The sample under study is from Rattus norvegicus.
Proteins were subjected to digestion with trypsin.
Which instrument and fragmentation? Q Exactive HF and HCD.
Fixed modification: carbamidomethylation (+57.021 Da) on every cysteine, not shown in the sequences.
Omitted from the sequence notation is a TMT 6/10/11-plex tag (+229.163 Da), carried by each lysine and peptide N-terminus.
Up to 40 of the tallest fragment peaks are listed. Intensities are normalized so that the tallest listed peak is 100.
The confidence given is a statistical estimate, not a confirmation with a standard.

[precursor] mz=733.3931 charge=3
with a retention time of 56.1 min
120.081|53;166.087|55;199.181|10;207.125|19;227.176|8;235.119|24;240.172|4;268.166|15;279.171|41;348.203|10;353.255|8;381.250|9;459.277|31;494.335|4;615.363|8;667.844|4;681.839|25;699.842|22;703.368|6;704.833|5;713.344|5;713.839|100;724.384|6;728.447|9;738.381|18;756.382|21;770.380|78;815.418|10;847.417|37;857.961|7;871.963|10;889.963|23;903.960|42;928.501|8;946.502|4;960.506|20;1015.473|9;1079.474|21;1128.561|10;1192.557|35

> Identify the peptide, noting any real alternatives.
TQPM(ox)TCDLPHLPGLLLF
Reliability: 99%

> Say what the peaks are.
120.081 immonium F | 166.087 y1 | 199.181 int LL-CO | 207.125 int PH-CO | 227.176 int LL | 235.119 int PH | 268.166 int LPG | 279.171 y2 | 348.203 int LPH | 381.250 int LPGL | 459.277 b2 | 494.335 int PGLLL | 615.363 int PHLPGL | 703.368 b4 | 704.833 b10-H2O++ | 713.839 b10++ | 770.380 b11++ | 847.417 b13++ | 903.960 b14++ | 960.506 b15++ | 1015.473 b7-CH4SO | 1079.474 b7 | 1128.561 b8-CH4SO | 1192.557 b8

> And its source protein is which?
Lutropin subunit beta (Lhb, P01230), residues 125 to 141; it is shared, with other genes numbering 1.

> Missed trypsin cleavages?
Zero missed sites.

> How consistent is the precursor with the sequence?
By calculation the m/z is 733.3899, which means an error of +4.4 ppm.

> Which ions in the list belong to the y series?
y1 and y2.